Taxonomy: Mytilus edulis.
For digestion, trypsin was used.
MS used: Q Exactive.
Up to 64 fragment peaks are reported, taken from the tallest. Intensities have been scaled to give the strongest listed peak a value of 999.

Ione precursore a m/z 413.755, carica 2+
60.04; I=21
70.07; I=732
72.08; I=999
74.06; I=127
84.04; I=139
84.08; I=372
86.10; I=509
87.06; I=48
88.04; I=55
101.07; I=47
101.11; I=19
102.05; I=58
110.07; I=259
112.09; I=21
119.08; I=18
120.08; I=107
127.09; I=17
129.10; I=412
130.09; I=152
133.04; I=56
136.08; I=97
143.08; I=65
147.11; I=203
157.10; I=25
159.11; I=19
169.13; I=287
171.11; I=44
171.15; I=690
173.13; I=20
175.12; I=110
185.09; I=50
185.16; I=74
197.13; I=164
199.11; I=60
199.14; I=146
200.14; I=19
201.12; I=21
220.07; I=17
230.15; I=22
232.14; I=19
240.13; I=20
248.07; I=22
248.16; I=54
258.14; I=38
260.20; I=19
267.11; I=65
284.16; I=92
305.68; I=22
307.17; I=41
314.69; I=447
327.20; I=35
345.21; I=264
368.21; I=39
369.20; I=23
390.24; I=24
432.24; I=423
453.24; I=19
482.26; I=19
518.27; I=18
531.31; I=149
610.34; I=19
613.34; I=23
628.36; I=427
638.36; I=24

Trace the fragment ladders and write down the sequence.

The 2+ precursor ion, m/z 413.755, has neutral mass 825.495 Da.

y ladder from the C-terminus, baseline water + proton = 19.018:
y1 147.11: +128.09 = K
y2 248.16: +101.05 = T
y3 345.21: +97.05 = P
y4 432.24: +87.03 = S
y5 531.31: +99.07 = V
y6 628.36: +97.05 = P
Remainder from the last y ion to MH+: 198.14 = a mass that would fit V + V

Partial sequence: <198.14>PVSPTK.

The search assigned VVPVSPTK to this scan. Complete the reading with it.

- VV: calculated 198.137, observed 198.14
The whole peptide comes to 825.496 Da, against 825.495 measured.

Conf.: 0.99
Fragment ions:
60.04: S immonium
70.07: P immonium
72.08: V immonium
74.06: T immonium
84.08: K-NH3 immonium
101.11: K immonium
129.10: y1-H2O
130.09: y1-NH3
147.11: y1
157.10: internal-SP-CO
169.13: internal-VP-CO
171.11: internal-PT-CO
171.15: a2
185.09: internal-SP
197.13: internal-VP
199.11: internal-PT
199.14: b2
230.15: y2-H2O
248.16: y2
284.16: internal-PVS
305.68: y6-H2O²⁺
314.69: y6²⁺
327.20: y3-H2O
345.21: y3
432.24: y4
482.26: internal-PVSPT
531.31: y5
628.36: y6